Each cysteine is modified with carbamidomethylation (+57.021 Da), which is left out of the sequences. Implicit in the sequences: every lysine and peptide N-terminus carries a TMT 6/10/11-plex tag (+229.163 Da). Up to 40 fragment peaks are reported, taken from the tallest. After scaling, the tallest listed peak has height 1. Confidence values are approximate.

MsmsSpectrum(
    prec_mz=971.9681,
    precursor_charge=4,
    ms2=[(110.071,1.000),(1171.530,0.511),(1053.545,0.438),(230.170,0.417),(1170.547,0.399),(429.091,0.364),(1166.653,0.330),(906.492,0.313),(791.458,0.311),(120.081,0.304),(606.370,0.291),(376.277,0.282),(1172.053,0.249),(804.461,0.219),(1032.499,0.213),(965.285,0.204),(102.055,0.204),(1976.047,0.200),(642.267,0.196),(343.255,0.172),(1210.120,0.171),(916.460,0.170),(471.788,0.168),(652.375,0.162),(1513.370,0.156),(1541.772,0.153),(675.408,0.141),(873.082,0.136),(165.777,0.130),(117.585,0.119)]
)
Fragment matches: 102.055 immonium E, 110.071 immonium H, 120.081 immonium F, 230.170 whole tag, 343.255 b1, 376.277 y1, 606.370 y3, 675.408 b4, 791.458 y5, 804.461 b5, 906.492 y6, 1053.545 y7, 1166.653 y8, 1170.547 b17(2+)
Best hit: LAFNEFEVEQHQECAYDHLEIFDGQTEK (highly likely, 90%)
Chemical formula: C167[13C]8H256N40[15N]2O56S
Theoretical neutral mass: 3883.8405 Da
Matched intensity: 59%
Bond coverage: 10 of 27
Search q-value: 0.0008
From protein: Metalloendopeptidase (Tll1, D3Z8U5)
Taxon: Rattus norvegicus
Neutral mass: 3883.843 Da
Residues whose order the peaks leave open: A2-N4, F6-D17, H18-E20, G24-Q25, T26-E27

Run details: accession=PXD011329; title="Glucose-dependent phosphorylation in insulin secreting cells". Species of origin: Rattus norvegicus. Digestion: trypsin. Spectrometer: LTQ Orbitrap Elite.